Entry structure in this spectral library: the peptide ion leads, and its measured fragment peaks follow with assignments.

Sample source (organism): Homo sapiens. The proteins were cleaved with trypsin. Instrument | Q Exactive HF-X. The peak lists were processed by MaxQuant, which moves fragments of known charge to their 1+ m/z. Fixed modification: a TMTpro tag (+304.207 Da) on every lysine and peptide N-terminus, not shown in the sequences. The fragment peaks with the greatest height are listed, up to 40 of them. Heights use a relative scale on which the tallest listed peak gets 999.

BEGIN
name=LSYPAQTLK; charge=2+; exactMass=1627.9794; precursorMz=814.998
110.072:143
136.076:117 immonium Y
154.159:150
155.156:92
175.119:170
230.170:563
232.177:115
233.180:140
297.156:182 int PAQ
305.214:627 whole tag
323.225:325
380.193:94
388.288:105
390.304:378 a(1)
398.204:111 int PAQT
418.299:876 b(1)
451.321:934 y(1)
487.321:177 b(2)-H2O
505.331:796 b(2)
564.405:347 y(2)
622.392:90
640.400:466 a(3)
650.384:304 b(3)-H2O
665.453:388 y(3)
668.395:721 b(3)
732.438:95
776.487:107 y(4)-NH3
793.512:167 y(4)
801.464:116
806.481:219 precursor-NH3++
836.486:196 b(5)
864.549:88 y(5)
961.602:999 y(6)
964.544:267 b(6)
1065.591:120 b(7)
1124.668:151 y(7)
1208.654:111
1211.696:221 y(8)
1467.862:471
1472.872:657
END
Match confidence: 99%

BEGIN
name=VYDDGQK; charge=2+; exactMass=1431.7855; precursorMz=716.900
173.150:37
175.119:61
230.170:311
232.177:80
233.180:123
304.229:36
305.214:413 whole tag
323.225:36
376.288:355 a(1)
388.288:109
404.283:611 b(1)
451.321:375 y(1)
476.264:38
539.354:38 a(2)
566.359:74
567.348:139 b(2)
579.379:68 y(2)
636.401:626 y(3)
682.374:333 b(3)
725.310:42
751.428:304 y(4)
797.401:507 b(4)
854.423:86 b(5)
866.455:161 y(5)
869.381:58
871.451:59
873.396:45
954.486:84 a(6)
982.481:178 b(6)
1000.493:83
1029.519:345 y(6)
1040.486:40
1128.587:116
1200.620:73
1203.633:74
1253.637:157
1258.651:177
1271.657:847
1276.672:999
1432.795:643 precursor
END
Match confidence: 99%

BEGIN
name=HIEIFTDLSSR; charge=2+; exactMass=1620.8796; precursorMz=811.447
110.072:491 immonium H
175.119:181 y(1)
181.097:102
197.129:69
221.103:76
227.103:91
230.171:174
249.099:73
267.109:157
294.182:94
305.214:186 whole tag
323.225:563
356.146:131
404.283:227
414.279:183 a(1)
434.258:111
442.274:307 b(1)
451.321:85
462.268:783 y(4)
465.210:86
475.321:264
493.205:138
555.359:114 b(2)
684.401:303 b(3)
741.364:103
784.406:161
797.485:127 b(4)
830.460:230
939.499:128
967.518:186
1068.541:196
1147.609:141
1160.629:153 b(7)
1181.625:232
1318.684:77
1443.731:139
1448.748:226
1461.754:619
1466.770:999
1622.893:485
END
Match confidence: 99%

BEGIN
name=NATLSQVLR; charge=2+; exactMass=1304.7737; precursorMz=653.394
110.072:77
116.071:24
156.113:24
158.093:46 y(1)-NH3
175.119:298 y(1)
216.098:34
230.170:63
233.180:26
271.175:58 y(2)-NH3
288.203:146 y(2)
305.214:45 whole tag
323.225:50
419.258:47 b(1)
451.321:33
490.295:30 b(2)
573.332:29 b(3)-H2O
591.343:81 b(3)
602.362:25 y(5)
686.415:53 b(4)-H2O
704.427:75 b(4)
715.447:25 y(6)
791.459:42 b(5)
816.494:30 y(7)
887.532:52 y(8)
901.508:30 b(6)-H2O
919.518:64 b(6)
1001.573:33
1018.586:31 b(7)
1073.610:33
1076.619:46
1101.621:34
1106.636:35
1127.622:105
1132.636:166
1144.644:779
1149.660:999
1172.640:39
1177.655:76
1288.760:29
1305.783:518 precursor
END
Match confidence: 99%

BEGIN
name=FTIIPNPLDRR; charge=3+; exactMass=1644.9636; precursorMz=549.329
112.087:87 immonium R-NH3
166.114:684 y(2)++
167.082:79
175.119:576 y(1)
184.108:74 int PN-CO
212.103:246 int PN
313.210:116 y(2)-H2O
314.194:140 y(2)-NH3
326.172:93 int PLD
331.220:404 y(2)
452.283:289 b(1)
482.273:79 y(8)-NH3++
500.283:69
509.306:76
535.321:248 b(2)-H2O
537.268:83 int PNPLD
553.332:999 b(2)
596.352:90
638.374:96 y(5)-H2O
638.420:216 a(3)
639.357:229 y(5)-NH3
648.406:219 b(3)-H2O
656.384:366 y(5)
666.416:866 b(3)
693.368:213 int PNPLDR
711.379:211
753.400:78 y(6)-NH3
770.427:74 y(6)
779.501:320 b(4)
807.449:200
825.459:79
849.471:232 y(7)-H2O
850.454:476 y(7)-NH3
867.480:633 y(7)
963.538:70 y(8)-NH3
980.564:96 y(8)
1177.674:63 y(10)-NH3
1484.834:253
1489.853:292
1645.973:181 precursor
END
Match confidence: 99%

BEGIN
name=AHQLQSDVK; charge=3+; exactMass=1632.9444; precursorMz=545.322
110.072:323 immonium H
175.119:20
196.145:24
197.129:47
209.403:27
214.155:38 int QL-CO
224.139:20
225.124:29
230.171:78
233.180:31
242.150:43 int QL
243.162:97
266.125:45 int HQ
305.214:76 whole tag
323.225:21
348.257:64 a(1)
376.252:411 b(1)
388.288:31
431.750:32 y(5)-H2O++
451.321:343 y(1)
485.316:157 a(2)
513.311:899 b(2)
530.338:543
550.390:207 y(2)
613.375:233 a(3)
641.370:999 b(3)
665.416:92 y(3)
709.432:106
726.459:94 a(4)
752.449:211 y(4)
754.454:174 b(4)
771.480:38
863.481:67 y(5)-NH3
880.508:59 y(5)
882.512:37 b(5)
993.592:31 y(6)
1057.534:36
1067.547:41 b(7)-NH3
1084.574:48 b(7)
1085.530:21
END
Match confidence: 99%